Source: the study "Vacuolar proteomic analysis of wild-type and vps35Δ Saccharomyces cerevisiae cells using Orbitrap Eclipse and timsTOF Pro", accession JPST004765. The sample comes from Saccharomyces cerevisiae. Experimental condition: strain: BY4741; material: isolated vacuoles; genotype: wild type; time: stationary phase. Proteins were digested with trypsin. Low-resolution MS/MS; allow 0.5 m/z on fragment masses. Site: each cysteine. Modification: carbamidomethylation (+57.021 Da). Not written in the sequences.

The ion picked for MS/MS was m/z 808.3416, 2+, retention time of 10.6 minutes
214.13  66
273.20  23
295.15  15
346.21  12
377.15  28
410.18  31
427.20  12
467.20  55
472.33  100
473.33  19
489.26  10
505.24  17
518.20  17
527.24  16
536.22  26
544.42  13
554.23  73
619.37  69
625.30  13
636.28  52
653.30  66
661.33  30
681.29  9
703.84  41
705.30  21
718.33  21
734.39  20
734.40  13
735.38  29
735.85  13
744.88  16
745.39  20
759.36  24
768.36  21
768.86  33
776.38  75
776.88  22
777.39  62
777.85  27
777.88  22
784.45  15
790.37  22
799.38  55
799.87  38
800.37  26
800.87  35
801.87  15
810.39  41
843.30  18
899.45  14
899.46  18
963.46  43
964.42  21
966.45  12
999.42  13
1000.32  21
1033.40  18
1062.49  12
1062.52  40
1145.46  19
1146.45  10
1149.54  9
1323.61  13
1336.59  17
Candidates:
1) FM[Oxidation]DGSVDNDM[Oxidation]PISR 0.99
Formula: C65H102N18O26S2 | Theoretical neutral mass: 1614.6654 Da | Precursor error: +2.0 ppm | Share of listed intensity explained: 40% | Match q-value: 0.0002 | Species: Saccharomyces cerevisiae | Neutral mass: 1614.669 Da | Stretches of unproven order: F1-M2, P11-R14
Interpreted peaks:
295.15	b2
410.18	b3
467.20	b4
472.33	y4
473.33	y4 M+1
536.22	b5-H2O
554.23	b5
619.37	y5
625.30	a6
653.30	b6
661.33	y12²⁺
734.39	y6
768.36	b7
799.38	precursor-H2O²⁺
963.46	y8
964.42	y8 M+1
1062.52	y9
1149.54	y10
1336.59	b12-H2O